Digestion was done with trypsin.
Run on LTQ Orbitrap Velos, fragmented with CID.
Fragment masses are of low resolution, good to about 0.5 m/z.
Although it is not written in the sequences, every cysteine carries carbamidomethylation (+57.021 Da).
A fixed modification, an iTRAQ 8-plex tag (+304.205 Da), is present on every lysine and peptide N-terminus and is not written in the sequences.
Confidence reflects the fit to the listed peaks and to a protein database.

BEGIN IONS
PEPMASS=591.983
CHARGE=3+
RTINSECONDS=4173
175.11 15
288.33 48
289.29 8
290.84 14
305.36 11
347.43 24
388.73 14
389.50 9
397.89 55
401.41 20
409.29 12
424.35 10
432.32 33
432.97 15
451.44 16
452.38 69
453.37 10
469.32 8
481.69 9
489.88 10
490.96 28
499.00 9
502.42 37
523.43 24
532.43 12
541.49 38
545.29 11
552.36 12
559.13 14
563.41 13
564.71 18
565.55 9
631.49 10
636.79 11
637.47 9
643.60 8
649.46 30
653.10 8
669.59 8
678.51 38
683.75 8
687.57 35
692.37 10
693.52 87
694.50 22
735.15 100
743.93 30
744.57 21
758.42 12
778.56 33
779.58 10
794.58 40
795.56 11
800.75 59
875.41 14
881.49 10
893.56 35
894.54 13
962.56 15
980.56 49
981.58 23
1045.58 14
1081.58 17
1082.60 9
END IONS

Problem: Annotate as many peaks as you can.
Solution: b10-H2O++ 735.15, b3 693.52, b1 452.38, b11++ 800.75, y8 980.56, y2 288.33, b4 794.58, b9-H2O++ 678.51, y9++ 541.49, y4 502.42, b9++ 687.57, y7 893.56, y6 778.56, y5 649.46, b10++ 743.93, y8++ 490.96, y8 iso1 981.58, b3 iso1 694.50, y3 401.41, y9 1081.58, y8-H2O 962.56, y1 175.11, b7++ or b2-NH3 563.41, y7 iso1 894.54, a2 552.36, b4 iso1 795.56, b6-H2O++ 489.88, a1 424.35, y6 iso1 779.58, b5 881.49, b1 iso1 453.37, y5-H2O 631.49, b6++ 499.00, y9 iso1 1082.60, y11-H2O++ 653.10

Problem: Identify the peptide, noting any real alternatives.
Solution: FQLTSDEM(ox)TLLR
Confidence: high, 99%